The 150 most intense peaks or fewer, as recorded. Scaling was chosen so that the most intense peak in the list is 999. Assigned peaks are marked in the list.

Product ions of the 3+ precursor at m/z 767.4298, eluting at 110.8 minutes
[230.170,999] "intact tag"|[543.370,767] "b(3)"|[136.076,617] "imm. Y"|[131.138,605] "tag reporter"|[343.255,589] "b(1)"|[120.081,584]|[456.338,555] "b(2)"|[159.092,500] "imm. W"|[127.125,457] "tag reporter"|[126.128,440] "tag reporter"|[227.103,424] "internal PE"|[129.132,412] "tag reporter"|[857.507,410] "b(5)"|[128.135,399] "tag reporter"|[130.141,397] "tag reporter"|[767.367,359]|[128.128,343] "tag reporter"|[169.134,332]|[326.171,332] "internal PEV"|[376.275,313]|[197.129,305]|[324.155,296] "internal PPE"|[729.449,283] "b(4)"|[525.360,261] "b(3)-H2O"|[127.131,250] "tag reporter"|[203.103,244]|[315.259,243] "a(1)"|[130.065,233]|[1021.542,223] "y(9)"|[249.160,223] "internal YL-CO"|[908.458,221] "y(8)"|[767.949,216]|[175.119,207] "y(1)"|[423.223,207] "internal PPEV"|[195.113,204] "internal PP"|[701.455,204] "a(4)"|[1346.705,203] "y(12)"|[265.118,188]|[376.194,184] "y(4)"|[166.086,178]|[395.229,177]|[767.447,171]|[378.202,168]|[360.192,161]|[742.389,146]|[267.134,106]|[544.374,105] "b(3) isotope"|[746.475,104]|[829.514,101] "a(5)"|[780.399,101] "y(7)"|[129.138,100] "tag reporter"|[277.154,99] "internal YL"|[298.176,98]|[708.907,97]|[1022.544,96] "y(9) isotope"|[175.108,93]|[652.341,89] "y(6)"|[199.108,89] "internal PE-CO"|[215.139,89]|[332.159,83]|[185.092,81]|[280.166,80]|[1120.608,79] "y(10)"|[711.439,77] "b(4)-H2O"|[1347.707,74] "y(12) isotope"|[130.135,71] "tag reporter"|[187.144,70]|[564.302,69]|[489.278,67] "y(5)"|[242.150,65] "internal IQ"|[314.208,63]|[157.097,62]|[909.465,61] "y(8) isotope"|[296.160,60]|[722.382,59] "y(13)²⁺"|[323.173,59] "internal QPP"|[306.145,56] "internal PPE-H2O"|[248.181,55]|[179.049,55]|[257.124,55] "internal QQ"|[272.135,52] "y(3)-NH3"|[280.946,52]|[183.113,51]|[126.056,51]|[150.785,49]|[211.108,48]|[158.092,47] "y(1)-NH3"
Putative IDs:
#1 [TMT6plex]-IISWQPPEVIQQYLSGGR (prob. 0.90)
Elemental formula: C103[13C]4H167N26[15N]O29 | Calculated mass: 2299.2528 Da | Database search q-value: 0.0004 | Organism: Mus musculus

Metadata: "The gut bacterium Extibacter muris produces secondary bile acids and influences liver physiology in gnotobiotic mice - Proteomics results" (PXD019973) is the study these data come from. The analysed material came from Mus musculus. Recorded for this sample: material: liver. Digestion of the proteins employed trypsin. Acquisition was done on Q Exactive HF.